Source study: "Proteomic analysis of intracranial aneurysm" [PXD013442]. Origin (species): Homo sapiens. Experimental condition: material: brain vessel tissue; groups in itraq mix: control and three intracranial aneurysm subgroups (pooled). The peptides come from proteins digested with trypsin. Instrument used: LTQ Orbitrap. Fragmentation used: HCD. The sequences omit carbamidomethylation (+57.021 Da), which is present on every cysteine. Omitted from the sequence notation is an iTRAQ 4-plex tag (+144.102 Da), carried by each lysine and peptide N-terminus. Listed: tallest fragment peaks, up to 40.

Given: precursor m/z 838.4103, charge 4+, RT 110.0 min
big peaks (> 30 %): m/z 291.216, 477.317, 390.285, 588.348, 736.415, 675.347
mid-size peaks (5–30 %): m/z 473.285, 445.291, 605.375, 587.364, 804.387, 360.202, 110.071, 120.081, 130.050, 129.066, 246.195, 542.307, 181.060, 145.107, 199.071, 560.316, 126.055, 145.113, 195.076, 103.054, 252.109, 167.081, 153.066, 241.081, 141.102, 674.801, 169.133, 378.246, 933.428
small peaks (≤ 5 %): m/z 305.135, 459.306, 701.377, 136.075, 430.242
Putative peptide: TNISDEESEQATEM[+15.9949]LVHNAQNLMQSVK (0.90)
Mods: oxidation on M14 | Formula: C132[13C]6H228N38[15N]2O52S2 | Monoisotopic mass: 3349.6010 Da | Bond coverage: 11 of 26 | Protein match: Vinculin (VCL, P18206) | Species: Homo sapiens | Measured neutral mass: 3349.612 Da | Residues the ladder does not order: T1-N2, S8-L22
Assignments: 110.071 -> immonium H; 252.109 -> int(HN); 291.216 -> y1; 360.202 -> b2; 390.285 -> y2; 445.291 -> a3; 459.306 -> y3-H2O; 473.285 -> b3; 477.317 -> y3; 542.307 -> b4-H2O; 560.316 -> b4; 587.364 -> y4-H2O; 588.348 -> y4-NH3; 605.375 -> y4; 675.347 -> b5; 736.415 -> y5; 804.387 -> b6; 933.428 -> b7